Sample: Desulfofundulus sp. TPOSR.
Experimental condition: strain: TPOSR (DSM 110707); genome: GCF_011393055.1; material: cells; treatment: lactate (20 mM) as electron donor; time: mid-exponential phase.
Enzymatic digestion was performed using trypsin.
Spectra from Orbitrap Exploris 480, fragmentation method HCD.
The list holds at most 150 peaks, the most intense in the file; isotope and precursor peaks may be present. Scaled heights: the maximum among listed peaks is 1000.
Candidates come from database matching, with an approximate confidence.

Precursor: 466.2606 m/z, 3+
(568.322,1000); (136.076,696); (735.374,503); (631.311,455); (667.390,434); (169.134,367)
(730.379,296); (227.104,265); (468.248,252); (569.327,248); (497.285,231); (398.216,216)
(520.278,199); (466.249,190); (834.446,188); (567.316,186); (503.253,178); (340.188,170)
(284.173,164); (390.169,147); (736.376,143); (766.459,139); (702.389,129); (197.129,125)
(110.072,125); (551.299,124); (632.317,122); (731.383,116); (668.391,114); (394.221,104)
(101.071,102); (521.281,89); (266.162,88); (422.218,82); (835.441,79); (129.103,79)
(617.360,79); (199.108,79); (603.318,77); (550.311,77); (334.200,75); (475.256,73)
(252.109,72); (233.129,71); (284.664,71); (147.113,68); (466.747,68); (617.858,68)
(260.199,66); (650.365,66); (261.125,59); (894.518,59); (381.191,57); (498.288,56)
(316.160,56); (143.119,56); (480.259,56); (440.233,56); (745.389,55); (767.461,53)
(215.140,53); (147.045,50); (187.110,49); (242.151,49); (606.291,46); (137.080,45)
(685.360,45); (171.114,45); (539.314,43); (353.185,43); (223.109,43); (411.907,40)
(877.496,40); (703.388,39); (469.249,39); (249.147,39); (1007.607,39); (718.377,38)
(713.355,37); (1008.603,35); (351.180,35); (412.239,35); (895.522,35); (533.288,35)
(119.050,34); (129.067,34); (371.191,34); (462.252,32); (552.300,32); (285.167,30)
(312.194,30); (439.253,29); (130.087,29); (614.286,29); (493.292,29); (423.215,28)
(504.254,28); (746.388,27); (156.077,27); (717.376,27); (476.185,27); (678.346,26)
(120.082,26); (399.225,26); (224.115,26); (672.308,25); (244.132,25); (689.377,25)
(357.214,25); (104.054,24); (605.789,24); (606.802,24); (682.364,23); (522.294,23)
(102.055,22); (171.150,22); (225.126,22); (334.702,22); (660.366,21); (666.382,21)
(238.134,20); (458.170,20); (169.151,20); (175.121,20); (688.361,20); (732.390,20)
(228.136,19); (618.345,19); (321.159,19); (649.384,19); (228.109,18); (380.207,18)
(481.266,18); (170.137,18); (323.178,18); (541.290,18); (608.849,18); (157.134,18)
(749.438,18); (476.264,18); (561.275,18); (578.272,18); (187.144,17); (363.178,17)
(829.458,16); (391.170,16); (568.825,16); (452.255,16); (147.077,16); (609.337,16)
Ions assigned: 101.07: immonium Q; 102.06: immonium E; 110.07: immonium H; 129.10: y1-H2O; 130.09: y1-NH3; 136.08: immonium Y; 137.08: immonium Y isotope; 143.12: internal VA-CO; 147.11: y1; 171.11: internal VA; 199.11: internal PE-CO; 224.12: internal NH-CO; 227.10: internal PE; 228.11: internal PE isotope; 228.14: internal QV; 233.13: a2; 242.15: internal IQ; 249.15: y4++; 252.11: internal NH; 261.13: b2; 266.16: y2-H2O; 284.17: y2; 284.66: y5++; 285.17: y5++ isotope; 334.20: y6++; 334.70: y6++ isotope; 340.19: internal PEI; 351.18: internal VNH; 353.19: internal EIQ-H2O; 371.19: internal EIQ; 380.21: y3-H2O; 381.19: y3-NH3; 390.17: b3; 391.17: b3 isotope; 398.22: y3; 411.91: y11+++; 412.24: y11+++ isotope; 422.22: internal AVNH; 439.25: y8-NH3++; 468.25: internal PEIQ; 469.25: internal PEIQ isotope; 475.26: a4; 476.26: a4 isotope; 480.26: y4-NH3; 481.27: y4-NH3 isotope; 497.29: y4; 498.29: y4 isotope; 503.25: b4; 504.25: b4 isotope; 551.30: y5-NH3; 552.30: y5-NH3 isotope; 567.32: internal PEIQV; 568.32: y5; 569.33: y5 isotope; 603.32: a5; 614.29: b5-NH3; 631.31: b5; 632.32: b5 isotope; 650.37: y6-NH3; 666.38: internal PEIQVV; 667.39: y6; 668.39: y6 isotope; 702.39: a6; 703.39: a6 isotope; 713.36: b6-NH3; 730.38: b6; 731.38: b6 isotope; 732.39: b6 2nd isotope; 749.44: y7-NH3; 766.46: y7; 767.46: y7 isotope; 877.50: y8-NH3; 894.52: y8; 895.52: y8 isotope; 1007.61: y9; 1008.60: y9 isotope
Candidates:
- YPEIQVVAVNHK, probability 0.99
Molecular formula: C64H101N17O18; Calculated monoisotopic mass: 1395.7510 Da; Precursor error: +6.4 ppm; Protein: Glyceraldehyde-3-phosphate dehydrogenase (SAMN02745219_00590, A0A1M6C463); Stretches of unproven order: none